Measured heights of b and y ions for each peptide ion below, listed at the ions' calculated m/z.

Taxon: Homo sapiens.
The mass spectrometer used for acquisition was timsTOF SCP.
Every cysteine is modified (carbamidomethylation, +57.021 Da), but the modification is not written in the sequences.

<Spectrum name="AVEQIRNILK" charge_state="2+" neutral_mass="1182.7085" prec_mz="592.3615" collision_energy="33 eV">
<mz>811.442 487.324 300.155 643.425 924.526 428.214 1037.610 697.399 260.197 373.281 884.568 756.509 541.298 1013.610</mz>
<ab>100 88 81 80 71 65 64 63 55 54 53 51 49 47</ab>
<label>"b7" "y4" "b3" "y5" "b8" "b4" "b9" "b6" "y2" "y3" "y7" "y6" "b5" "y8"</label>
</Spectrum>

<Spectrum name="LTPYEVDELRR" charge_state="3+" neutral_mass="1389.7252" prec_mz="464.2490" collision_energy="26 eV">
<mz>588.804 287.177 540.278 608.814 639.328 688.374 394.225 1079.548 573.347 458.746</mz>
<ab>100 74 56 42 41 28 27 25 21 4</ab>
<label>"y9++" "y4++" "y8++" "b10++" "y10++" "y5" "y6++" "y8" "y4" "y7++"</label>
</Spectrum>

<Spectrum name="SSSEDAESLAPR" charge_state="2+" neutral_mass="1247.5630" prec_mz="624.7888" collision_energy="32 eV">
<mz>672.367 456.293 577.210 391.146 543.325 858.432 1074.506 272.172 987.474 343.209 506.173 706.253 743.405</mz>
<ab>100 96 84 69 58 54 54 46 44 41 41 40 25</ab>
<label>"y6" "y4" "b6" "b4" "y5" "y8" "y10" "y2" "y9" "y3" "b5" "b7" "y7"</label>
</Spectrum>

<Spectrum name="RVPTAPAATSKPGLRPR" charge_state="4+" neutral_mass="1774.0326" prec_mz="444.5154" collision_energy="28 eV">
<mz>541.825 412.267 525.314 577.344 454.277 256.177 661.389 541.357 348.219 625.870 695.431 506.307 910.558 764.441 865.489 823.526 455.783 693.404</mz>
<ab>100 95 95 94 77 73 70 68 66 61 60 59 49 45 30 16 14 13</ab>
<label>"y10++" "y7++" "b5" "y11++" "b4" "b2" "y13++" "y4" "y6++" "y12++" "y6" "y9++" "y8" "b8" "b9" "y7" "y8++" "b7"</label>
</Spectrum>

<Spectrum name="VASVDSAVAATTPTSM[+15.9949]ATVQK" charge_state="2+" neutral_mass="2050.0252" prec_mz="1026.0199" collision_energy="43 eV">
<mz>546.325 630.309 729.378 978.492 258.145 780.392 800.415 881.440 559.272 472.240 1322.662 1079.540 374.240 871.452 972.500 1251.625 1180.588 275.171</mz>
<ab>100 71 62 58 51 51 51 49 48 46 44 36 35 34 34 29 24 12</ab>
<label>"y5" "b7" "b8" "y9" "b3" "y7" "b9" "y8" "b6" "b5" "y13" "y10" "y3" "b10" "b11" "y12" "y11" "y2"</label>
</Spectrum>

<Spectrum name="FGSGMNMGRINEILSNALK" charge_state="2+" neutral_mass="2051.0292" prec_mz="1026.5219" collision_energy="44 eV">
<mz>260.197 445.277 758.477 1520.735 645.393 532.309 1572.853</mz>
<ab>100 80 46 46 38 32 7</ab>
<label>"y2" "y4" "y7" "b14" "y6" "y5" "y14"</label>
</Spectrum>

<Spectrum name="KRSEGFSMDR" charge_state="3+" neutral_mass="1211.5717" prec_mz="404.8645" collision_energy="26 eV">
<mz>508.218 558.299 421.179 421.186 655.287 501.278 705.368 290.146</mz>
<ab>100 57 48 45 43 41 40 30</ab>
<label>"y4" "b5" "y7++" "y3" "y5" "b4" "b6" "y2"</label>
</Spectrum>

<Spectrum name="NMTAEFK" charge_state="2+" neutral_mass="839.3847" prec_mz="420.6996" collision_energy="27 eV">
<mz>595.309 423.224 726.349 494.261 294.181 246.091</mz>
<ab>100 54 52 47 45 35</ab>
<label>"y5" "y3" "y6" "y4" "y2" "b2"</label>
</Spectrum>

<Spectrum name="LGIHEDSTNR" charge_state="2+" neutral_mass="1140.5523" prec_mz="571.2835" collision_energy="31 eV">
<mz>721.311 592.269 858.370 289.162 550.298 477.242 971.454 1028.476 390.210 421.256 752.357 967.448 665.325 853.405</mz>
<ab>100 80 60 39 38 24 22 21 19 19 17 14 12 3</ab>
<label>"y6" "y5" "y7" "y2" "b5" "y4" "y8" "y9" "y3" "b4" "b7" "b9" "b6" "b8"</label>
</Spectrum>

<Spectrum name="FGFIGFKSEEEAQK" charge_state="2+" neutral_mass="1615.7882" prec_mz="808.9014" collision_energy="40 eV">
<mz>352.166 820.368 465.250 733.336 1152.553</mz>
<ab>100 69 61 45 44</ab>
<label>"b3" "y7" "b4" "y6" "y10"</label>
</Spectrum>

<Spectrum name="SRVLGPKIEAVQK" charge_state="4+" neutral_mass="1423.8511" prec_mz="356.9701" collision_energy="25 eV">
<mz>343.209 815.499 456.293 687.404 485.290 513.314</mz>
<ab>100 74 73 63 44 10</ab>
<label>"b3" "y7" "b4" "y6" "y9++" "b5"</label>
</Spectrum>

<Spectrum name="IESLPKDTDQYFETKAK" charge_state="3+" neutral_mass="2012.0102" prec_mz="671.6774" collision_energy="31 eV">
<mz>785.891 243.134 330.166 885.949 842.433 737.365 886.467 950.470 443.250</mz>
<ab>100 55 44 42 21 21 19 17 15</ab>
<label>"y13++" "b2" "b3" "y15++" "y14++" "y12++" "y7" "y16++" "b4"</label>
</Spectrum>

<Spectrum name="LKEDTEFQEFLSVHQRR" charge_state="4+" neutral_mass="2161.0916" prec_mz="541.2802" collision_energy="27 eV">
<mz>586.320 521.799 723.884 391.723 587.304 716.346 298.672 371.229 448.265 991.473 459.279 432.211 734.354 358.677 486.256 650.349 496.240 782.438 863.415 1120.516</mz>
<ab>100 57 41 38 38 35 35 34 33 32 29 28 26 21 21 21 20 20 17 8</ab>
<label>"y9++" "y8++" "y11++" "y6++" "b5" "b6" "y4++" "b3" "y7++" "b8" "y3" "b7++" "b12++" "b6++" "b4" "y10++" "b8++" "y6" "b7" "b9"</label>
</Spectrum>

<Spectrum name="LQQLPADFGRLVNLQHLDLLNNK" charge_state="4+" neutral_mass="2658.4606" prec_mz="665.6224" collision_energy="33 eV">
<mz>370.208 375.199 829.478 242.150 966.537 1089.095 483.293 1321.722</mz>
<ab>100 71 63 54 44 40 37 6</ab>
<label>"b3" "y3" "y7" "b2" "y8" "y19++" "b4" "y11"</label>
</Spectrum>